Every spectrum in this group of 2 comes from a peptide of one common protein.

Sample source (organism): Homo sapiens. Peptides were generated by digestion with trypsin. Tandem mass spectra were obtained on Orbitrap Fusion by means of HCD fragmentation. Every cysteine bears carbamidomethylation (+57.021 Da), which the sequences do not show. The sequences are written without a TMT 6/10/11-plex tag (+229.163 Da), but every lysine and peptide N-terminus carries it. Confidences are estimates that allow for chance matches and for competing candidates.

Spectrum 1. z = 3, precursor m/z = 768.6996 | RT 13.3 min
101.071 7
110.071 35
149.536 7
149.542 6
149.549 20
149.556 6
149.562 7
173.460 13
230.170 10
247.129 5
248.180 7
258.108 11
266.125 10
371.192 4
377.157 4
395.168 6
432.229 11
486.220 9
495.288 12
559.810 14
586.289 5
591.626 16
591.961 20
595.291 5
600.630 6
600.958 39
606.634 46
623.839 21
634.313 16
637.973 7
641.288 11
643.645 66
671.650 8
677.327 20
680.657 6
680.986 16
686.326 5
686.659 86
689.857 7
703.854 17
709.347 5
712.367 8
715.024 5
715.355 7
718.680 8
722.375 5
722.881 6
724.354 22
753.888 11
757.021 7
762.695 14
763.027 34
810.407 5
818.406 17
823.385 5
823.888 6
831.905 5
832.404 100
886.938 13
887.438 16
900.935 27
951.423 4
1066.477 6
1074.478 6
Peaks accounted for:
* 247.13 = y2 +LD
* 641.29 = y5 +HQE
* 432.23 = b2 +SD
* 495.29 = b5(2+) +KAE
* 559.81 = b6(2+) +E
* 623.84 = b7(2+) +Q
* 703.85 = b8(2+) +C
* 832.40 = b10(2+) +QE
* 900.94 = b11(2+) +H
* 486.22 = y4-H2O
* 377.16 = y6-NH3(2+)
* 823.89 = b10-NH3(2+)
* 762.70 = parent-H2O(3+)
* 763.03 = parent-NH3(3+)
* 371.19 = int(QEL)
* 395.17 = int(QEH)
* 101.07 = imm(Q)
* 110.07 = imm(H)
* 230.17 = cleaved tag
Interpretation: SDKAEEQCQEHQELD
Certainty: confident, 99%

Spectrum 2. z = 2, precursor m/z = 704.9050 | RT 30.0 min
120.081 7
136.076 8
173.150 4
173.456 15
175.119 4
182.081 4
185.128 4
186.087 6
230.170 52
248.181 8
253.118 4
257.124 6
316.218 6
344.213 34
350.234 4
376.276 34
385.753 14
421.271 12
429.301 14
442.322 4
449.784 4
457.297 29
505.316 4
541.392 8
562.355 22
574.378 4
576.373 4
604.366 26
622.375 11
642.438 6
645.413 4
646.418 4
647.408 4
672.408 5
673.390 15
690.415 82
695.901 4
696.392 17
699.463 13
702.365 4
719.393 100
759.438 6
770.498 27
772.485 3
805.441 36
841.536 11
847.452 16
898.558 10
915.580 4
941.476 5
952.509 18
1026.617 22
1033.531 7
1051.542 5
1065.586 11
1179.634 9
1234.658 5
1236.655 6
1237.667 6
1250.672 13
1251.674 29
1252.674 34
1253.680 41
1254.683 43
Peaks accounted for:
* 376.28 = y1 +K
* 562.36 = y2 +W
* 690.42 = y3 +Q
* 805.44 = y4 +N[Deamidated]
* 952.51 = y5 +F
* 1065.59 = y6 +L
* 344.21 = b1 +N
* 457.30 = b2 +L
* 604.37 = b3 +F
* 719.39 = b4 +N[Deamidated]
* 847.45 = b5 +Q
* 1033.53 = b6 +W
* 673.39 = y3-NH3
* 702.37 = b4-NH3
* 316.22 = a1
* 429.30 = a2
* 576.37 = a3
* 695.90 = parent-H2O(2+)
* 696.39 = parent-NH3(2+)
* 120.08 = imm(F)
* 230.17 = cleaved tag
Interpretation: NLFN[Deamidated]QWK
Certainty: confident, 99%

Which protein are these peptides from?
A-kinase anchor protein 4 (AKAP4, Q5JQC9).

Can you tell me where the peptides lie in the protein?
NLFNQWK (410-416), SDKAEEQCQEHQELD (670-684).

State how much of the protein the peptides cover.
3% (22 of 854 residues).